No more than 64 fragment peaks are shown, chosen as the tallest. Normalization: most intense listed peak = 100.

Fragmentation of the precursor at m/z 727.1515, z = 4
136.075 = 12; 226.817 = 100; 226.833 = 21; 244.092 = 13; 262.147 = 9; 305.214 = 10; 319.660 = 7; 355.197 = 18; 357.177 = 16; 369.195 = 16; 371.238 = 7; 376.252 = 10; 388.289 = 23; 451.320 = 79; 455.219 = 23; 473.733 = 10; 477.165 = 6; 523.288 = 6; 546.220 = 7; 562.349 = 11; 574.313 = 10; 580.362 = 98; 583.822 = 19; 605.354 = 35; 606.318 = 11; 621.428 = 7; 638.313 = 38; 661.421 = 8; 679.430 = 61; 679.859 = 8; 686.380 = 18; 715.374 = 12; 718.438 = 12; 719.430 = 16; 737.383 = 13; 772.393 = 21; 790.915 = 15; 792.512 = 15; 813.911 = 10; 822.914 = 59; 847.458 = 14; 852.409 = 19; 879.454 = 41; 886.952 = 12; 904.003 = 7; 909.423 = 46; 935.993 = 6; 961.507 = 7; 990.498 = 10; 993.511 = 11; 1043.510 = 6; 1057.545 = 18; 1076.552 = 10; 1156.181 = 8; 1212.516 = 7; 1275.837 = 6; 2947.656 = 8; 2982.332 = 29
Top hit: [TMTpro]-AM[Oxidation]DVDGMGDK[TMTpro]IIDQLVEK[TMTpro]
Match confidence: almost certain, 99%
Mods: a TMTpro tag on the N-terminus, oxidation on M2, a TMTpro tag on K10 and a TMTpro tag on K18; Elemental formula: C107[13C]21H216N24[15N]6O40S2; Monoisotopic mass: 2904.5758 Da; Mass error: +0.4 ppm; Bond coverage: 15 of 17; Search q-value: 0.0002
Identified fragments:
244.092,internal DQ
305.214,cleaved tag
357.177,internal IDQ
376.252,b1
451.320,y1
477.165,internal M[Oxidation]DVD
523.288,b2
562.349,y2-H2O
574.313,b3-CH4SO
580.362,y2
605.354,internal GDK[TMTpro]
638.313,b3
661.421,y3-H2O
679.430,y3
718.438,internal GDK[TMTpro]I
737.383,b4
792.512,y4
813.911,b10-H2O^2
822.914,b10^2
852.409,b5
879.454,b11^2
909.423,b6
935.993,b12^2
993.511,b13^2
1057.545,b14^2
1212.516,b9

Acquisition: Digestion protease: trypsin. The instrument used was Orbitrap Fusion Lumos.